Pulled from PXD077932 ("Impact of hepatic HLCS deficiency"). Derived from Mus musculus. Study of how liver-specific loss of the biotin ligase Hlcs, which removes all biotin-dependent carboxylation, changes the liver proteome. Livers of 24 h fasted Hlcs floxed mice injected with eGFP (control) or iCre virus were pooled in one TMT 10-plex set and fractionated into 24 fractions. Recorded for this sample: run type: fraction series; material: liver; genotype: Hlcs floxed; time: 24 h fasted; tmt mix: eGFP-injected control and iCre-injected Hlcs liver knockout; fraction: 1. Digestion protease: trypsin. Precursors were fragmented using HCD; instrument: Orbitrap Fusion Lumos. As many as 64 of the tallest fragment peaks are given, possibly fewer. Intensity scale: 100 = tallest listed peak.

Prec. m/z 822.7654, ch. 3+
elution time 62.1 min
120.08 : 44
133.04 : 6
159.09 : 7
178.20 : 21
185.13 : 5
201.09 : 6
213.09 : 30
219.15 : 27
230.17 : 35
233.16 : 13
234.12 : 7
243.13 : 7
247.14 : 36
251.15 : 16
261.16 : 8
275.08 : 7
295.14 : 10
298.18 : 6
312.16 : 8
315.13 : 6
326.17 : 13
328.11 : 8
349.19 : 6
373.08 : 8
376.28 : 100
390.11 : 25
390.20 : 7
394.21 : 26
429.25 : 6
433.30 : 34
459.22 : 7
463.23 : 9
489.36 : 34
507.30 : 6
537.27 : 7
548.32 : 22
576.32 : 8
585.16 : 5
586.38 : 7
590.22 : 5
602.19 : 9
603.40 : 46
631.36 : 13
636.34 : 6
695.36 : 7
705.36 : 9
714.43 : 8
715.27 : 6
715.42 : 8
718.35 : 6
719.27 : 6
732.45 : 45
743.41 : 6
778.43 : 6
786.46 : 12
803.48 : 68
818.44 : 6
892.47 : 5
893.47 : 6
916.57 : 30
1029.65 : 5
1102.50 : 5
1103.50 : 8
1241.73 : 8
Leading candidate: VFFIESIC[+57.0215]NDPDIIAENIK[+229.1629]
Match probability: 0.99
Elemental formula: C109[13C]4H177N24[15N]O34S; Calculated mass: 2465.2715 Da; Precursor mass error: +1.2 ppm; Share of listed intensity explained: 74%; Protein match: 6-phosphofructo-2-kinase/fructose-2,6-bisphosphatase 1 (Pfkfb1, P70266); Precursor neutral mass: 2465.274 Da; Stretches of unproven order: V1-F2, S6-D10, P11-D12
Matched peaks: 376.28 = y1+, 489.36 = y2+, 603.40 = y3+, 732.45 = y4+, 803.48 = y5+, 916.57 = y6+, 1029.65 = y7+, 1241.73 = y9+, 247.14 = b2+, 394.21 = b3+, 507.30 = b4+, 636.34 = b5+, 586.38 = y3-NH3+, 714.43 = y4-H2O+, 715.42 = y4-NH3+, 786.46 = y5-NH3+, 705.36 = b6-H2O+, 818.44 = b7-H2O+, 219.15 = a2+, 185.13 = internal IA, 201.09 = internal AE, 213.09 = internal DP, 233.16 = internal FI-CO, 243.13 = internal IE, 261.16 = internal FI, 275.08 = internal C[+57.0215]N, 295.14 = internal FF, 315.13 = internal AEN, 326.17 = internal PDI, 328.11 = internal DPD, 390.11 = internal C[+57.0215]ND, 390.20 = internal FIE, 537.27 = internal FFIE, 120.08 = Imm-F, 133.04 = Imm-C(cam), 230.17 = cleaved tag